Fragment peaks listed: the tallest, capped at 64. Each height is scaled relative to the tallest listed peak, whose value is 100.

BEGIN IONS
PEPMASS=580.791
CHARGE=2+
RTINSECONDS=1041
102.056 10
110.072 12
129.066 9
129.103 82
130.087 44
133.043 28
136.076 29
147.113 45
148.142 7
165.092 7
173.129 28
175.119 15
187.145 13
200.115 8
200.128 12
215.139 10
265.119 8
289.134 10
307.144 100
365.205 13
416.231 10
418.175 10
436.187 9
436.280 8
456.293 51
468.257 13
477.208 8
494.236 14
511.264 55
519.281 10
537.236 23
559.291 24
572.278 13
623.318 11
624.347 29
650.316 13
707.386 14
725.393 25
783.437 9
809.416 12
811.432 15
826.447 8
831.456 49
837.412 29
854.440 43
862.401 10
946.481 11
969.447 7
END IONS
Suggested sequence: YHPLTLEC(+57.02)K
Confidence: high, 90%
Alternative assignments: none
Modified residues: carbamidomethylation on C8; Chemical formula: C52H81N13O15S; Calculated monoisotopic mass: 1159.5696 Da; Share of listed intensity explained: 56%; Bonds covered: 4 of 8; Protein's organism: Mus musculus; Order taken from the database: Y1-L4, T5-L6
Fragment matches: E immonium 102.06, H immonium 110.07, y(1)-H2O 129.10, y(1)-NH3 130.09, C(cam) immonium 133.04, Y immonium 136.08, y(1) 147.11, int. LT-CO 187.15, int. LT 215.14, y(2)-H2O 289.13, y(2) 307.14, y(3)-H2O 418.18, y(3) 436.19, b(4) 511.26, prec-NH3²⁺ 572.28, y(5) 650.32, b(6)-H2O 707.39, b(6) 725.39, a(7) 826.45, b(7) 854.44

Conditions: The biological material was derived from Mus musculus. Conditions of this sample: strain: NIH3T3; material: cell lysate; extract: biotinylated 20(S)-hydroxycholesterol probe pulldown. Enzyme used for proteolysis: trypsin. Fragmentation method: HCD.